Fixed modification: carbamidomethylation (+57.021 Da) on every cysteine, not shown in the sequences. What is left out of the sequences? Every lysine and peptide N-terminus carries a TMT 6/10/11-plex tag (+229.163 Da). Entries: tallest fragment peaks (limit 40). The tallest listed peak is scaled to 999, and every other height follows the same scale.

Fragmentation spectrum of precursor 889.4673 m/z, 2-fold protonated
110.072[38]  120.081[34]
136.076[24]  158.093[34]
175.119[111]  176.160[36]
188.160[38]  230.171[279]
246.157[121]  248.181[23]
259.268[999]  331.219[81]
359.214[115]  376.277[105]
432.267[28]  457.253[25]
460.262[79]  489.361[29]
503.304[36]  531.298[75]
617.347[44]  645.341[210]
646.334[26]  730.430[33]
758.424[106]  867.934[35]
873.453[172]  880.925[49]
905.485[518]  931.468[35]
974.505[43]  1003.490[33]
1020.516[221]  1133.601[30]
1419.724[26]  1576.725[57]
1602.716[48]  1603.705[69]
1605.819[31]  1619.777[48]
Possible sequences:
#1 ETANIN(+0.98)FIGNVEAR (95%)
Mods: deamidation on N6
Molecular formula: C74[13C]4H125N20[15N]O26
Monoisotopic mass: 1776.9209 Da
Precursor error: -0.5 ppm
Backbone bonds with an ion: 10 of 13
Protein's organism: Bacillus subtilis
Observed mass: 1776.920 Da
Order not fixed by the main ion series: G9-E12
Peaks accounted for: 905.485: y8, 230.171: tag ion, 1020.516: b7, 645.341: b4, 873.453: b6, 246.157: y2, 359.214: b1, 175.119: y1, 758.424: b5, 331.219: a1, 460.262: b2, 531.298: b3, 617.347: a4, 503.304: a3, 158.093: y1-NH3, 120.081: imm(F), 730.430: a5, 1003.490: b7-NH3, 1133.601: b8, 432.267: a2, 1419.724: y13

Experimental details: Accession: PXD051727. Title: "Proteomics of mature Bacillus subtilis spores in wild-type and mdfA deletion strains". The analysed material came from Bacillus subtilis PY79. Sample details: strain: PY79; material: mature spores; extract: high pH reversed-phase peptide fraction; fraction: 1. Proteolysis: trypsin. Instrument of acquisition: Orbitrap Fusion.